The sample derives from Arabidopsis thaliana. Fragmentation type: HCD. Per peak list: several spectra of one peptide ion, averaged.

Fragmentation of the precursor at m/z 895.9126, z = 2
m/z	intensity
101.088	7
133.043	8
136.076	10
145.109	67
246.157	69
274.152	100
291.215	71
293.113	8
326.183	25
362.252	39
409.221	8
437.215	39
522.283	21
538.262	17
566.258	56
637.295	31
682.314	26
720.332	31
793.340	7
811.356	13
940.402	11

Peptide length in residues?
A total of 12 residues.

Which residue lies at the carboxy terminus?
K (lysine).

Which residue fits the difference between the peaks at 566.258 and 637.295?
Difference 71.037, in line with alanine (A) (residue mass 71.037).

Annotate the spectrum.
y1+ = 291.215; y2+ = 362.252; y3+ = 522.283; y4+ = 682.314; y5+ = 811.356; y6+ = 940.402; b1+ = 274.152; b2+ = 437.215; b3+ = 566.258; b4+ = 637.295; y5-H2O+ = 793.340; b5-H2O+ = 720.332; a1+ = 246.157; a2+ = 409.221; a3+ = 538.262; int YE = 293.113; immonium C(cam) = 133.043; immonium Y = 136.076; tag ion = 145.109

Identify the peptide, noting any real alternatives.
[iTRAQ4plex]-EYEATLEEC[Carbamidomethyl]C[Carbamidomethyl]AK[iTRAQ4plex] (0.99)

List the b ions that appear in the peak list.
b1, b2, b3 and b4.

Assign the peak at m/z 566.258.
m/z 566.258 is b3+: the first 3 residues (EYE), charge 1+.